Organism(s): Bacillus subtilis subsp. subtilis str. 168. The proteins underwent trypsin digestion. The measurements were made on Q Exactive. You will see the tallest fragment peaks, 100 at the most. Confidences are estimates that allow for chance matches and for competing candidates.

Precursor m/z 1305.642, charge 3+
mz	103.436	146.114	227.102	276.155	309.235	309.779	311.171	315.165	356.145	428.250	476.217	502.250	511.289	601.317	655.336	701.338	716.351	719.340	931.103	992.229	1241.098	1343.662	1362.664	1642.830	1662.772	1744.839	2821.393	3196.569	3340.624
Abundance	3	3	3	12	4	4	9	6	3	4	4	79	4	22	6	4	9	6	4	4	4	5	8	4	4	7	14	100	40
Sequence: AGVSLM(ox)GSPNYVELFQQQIDHIQSQGIEIDVPEEK
Assignment confidence: 90%
Modifications: oxidation on M6 | Theoretical neutral mass: 3913.9044 Da | Explained intensity: 81% | Organism: Bacillus subtilis | Measured neutral mass: 3913.904 Da
Identified fragments: 276.155 y2; 502.250 y4; 601.317 y5; 716.351 y6; 1343.662 y12; 1241.098 y21++; 3196.569 y27; 3340.624 y29; 315.165 b4; 428.250 b5; 719.340 b8; 511.289 b6-CH4SO; 655.336 b8-CH4SO; 701.338 b8-H2O; 227.102 internal PE; 356.145 internal PEE